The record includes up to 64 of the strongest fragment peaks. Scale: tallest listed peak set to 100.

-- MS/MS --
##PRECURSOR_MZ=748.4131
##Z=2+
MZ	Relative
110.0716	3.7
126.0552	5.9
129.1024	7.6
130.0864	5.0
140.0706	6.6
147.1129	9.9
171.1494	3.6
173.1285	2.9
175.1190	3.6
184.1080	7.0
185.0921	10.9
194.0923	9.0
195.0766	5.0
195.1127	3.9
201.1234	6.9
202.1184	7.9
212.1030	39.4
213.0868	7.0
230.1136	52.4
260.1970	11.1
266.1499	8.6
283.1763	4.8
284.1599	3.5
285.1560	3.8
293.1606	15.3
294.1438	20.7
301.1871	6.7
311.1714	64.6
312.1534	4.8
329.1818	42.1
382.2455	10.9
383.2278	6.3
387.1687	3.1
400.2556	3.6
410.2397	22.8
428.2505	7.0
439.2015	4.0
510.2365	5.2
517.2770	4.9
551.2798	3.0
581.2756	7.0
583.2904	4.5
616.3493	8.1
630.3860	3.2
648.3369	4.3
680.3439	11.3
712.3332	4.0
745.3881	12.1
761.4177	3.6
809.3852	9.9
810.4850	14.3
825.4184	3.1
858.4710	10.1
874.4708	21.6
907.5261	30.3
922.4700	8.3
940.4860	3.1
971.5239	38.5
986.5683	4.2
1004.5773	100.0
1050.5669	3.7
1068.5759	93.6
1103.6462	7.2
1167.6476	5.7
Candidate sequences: {"QTVVPPPM[Oxidation]AAVEIK": "firm"}
Elemental formula: C67H114N16O20S
Precursor mass error: +0.0 ppm
Cleavages seen: 8 of 13
Observed mass: 1494.812 Da
Matched peaks: y1-H2O+ 129.1024, y1-NH3+ 130.0864, y1+ 147.1129, internal TV-CO 173.1285, internal PP 195.1127, internal TV 201.1234, a2+ 202.1184, b2-H2O+ 212.1030, b2-NH3+ 213.0868, b2+ 230.1136, y2+ 260.1970, a3+ 301.1871, b3-H2O+ 311.1714, b3-NH3+ 312.1534, b3+ 329.1818, internal PM[Oxidation]AA 387.1687, a4+ 400.2556, b4-H2O+ 410.2397, b4+ 428.2505, internal PPPM[Oxidation] 439.2015, internal PPPM[Oxidation]A 510.2365, internal PPPM[Oxidation]AA 581.2756, internal PPM[Oxidation]AAV 583.2904, y6+ 630.3860, y8+ 874.4708, y9-CH4SO+ 907.5261, y9+ 971.5239, y10-CH4SO+ 1004.5773, y10-H2O+ 1050.5669, y10+ 1068.5759, y11-CH4SO+ 1103.6462, y11+ 1167.6476

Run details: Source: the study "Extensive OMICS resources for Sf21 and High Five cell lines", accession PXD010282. Species listed for the study: Spodoptera frugiperda and Trichoplusia ni. Sample conditions: strain: Sf21; material: cells; extract: tryptic peptides, high pH reversed-phase prefractionated; method: MaxQuant Andromeda peak list, HCD FTMS. Proteins were subjected to digestion with trypsin. These are deconvoluted peaks, so an ion of higher charge, the precursor included, can appear at its 1+ m/z.